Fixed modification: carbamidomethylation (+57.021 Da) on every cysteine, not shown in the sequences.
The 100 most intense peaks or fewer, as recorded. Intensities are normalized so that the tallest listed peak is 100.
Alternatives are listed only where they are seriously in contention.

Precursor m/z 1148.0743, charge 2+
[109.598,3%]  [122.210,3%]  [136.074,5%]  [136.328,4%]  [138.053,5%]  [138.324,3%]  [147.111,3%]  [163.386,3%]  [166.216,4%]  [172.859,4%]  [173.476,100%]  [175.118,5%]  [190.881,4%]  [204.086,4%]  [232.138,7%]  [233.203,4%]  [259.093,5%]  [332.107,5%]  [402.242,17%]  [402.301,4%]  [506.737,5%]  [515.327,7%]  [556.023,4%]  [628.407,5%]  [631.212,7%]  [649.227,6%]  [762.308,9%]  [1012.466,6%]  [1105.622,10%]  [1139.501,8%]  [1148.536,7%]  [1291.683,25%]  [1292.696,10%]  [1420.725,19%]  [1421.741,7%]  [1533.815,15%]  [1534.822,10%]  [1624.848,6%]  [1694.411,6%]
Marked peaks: 175.118 (y1); 232.138 (y2); 402.242 (y4); 515.327 (y5); 628.407 (y6); 1105.622 (y10); 1291.683 (y12); 1420.725 (y13); 1533.815 (y14); 649.227 (b6); 762.308 (b7); 631.212 (b6-H2O); 332.107 (internal ESD); 136.074 (Imm-Y); 1292.696 (y12 13C); 1534.822 (y14 13C)
Assignment: STESDEIIEGEYNTVLIAVGR
Match confidence: 99%
Other contenders: nothing close
Modified residues: none
Matched intensity: 45%
Species: Labeo rohita
Order not fixed by the main ion series: S1-E6, G10-E11, Y12-V15, A18-V19

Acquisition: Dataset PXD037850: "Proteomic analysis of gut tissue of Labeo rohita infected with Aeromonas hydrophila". Species of origin: Labeo rohita. Proteolytic enzyme: trypsin. Run on Orbitrap Fusion, fragmented with HCD.